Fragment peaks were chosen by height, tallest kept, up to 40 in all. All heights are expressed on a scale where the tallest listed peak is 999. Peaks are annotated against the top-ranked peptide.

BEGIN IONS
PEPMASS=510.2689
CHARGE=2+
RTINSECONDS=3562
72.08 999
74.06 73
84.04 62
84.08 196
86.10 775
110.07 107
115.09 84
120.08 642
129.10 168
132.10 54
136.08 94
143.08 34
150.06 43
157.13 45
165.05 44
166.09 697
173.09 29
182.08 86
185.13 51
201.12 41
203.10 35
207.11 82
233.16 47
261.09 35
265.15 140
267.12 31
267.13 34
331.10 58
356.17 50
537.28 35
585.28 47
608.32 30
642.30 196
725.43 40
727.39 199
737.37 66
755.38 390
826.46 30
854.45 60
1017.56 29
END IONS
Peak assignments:
y1	166.09
y2	265.15
b3	356.17
b6	585.28
b7	642.30
b8	755.38
b9	854.45
b8-H2O	737.37
a8	727.39
a9	826.46
int. TA	173.09
imm V	72.08
imm T	74.06
imm L/I	86.10
imm H	110.07
imm F	120.08
Likeliest peptide: FAHGTAGLVF
Estimated confidence: 99%
Mods: none
Monoisotopic mass: 1018.5236 Da
Measured neutral mass: 1018.523 Da
Residues whose order the peaks leave open: F1-H3, G4-A6

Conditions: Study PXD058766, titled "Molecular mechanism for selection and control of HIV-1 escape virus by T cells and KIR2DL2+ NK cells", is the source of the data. The study covers Homo sapiens and Human immunodeficiency virus 1. No protease step here; the peptides were measured undigested. Acquisition instrument: Q Exactive HF.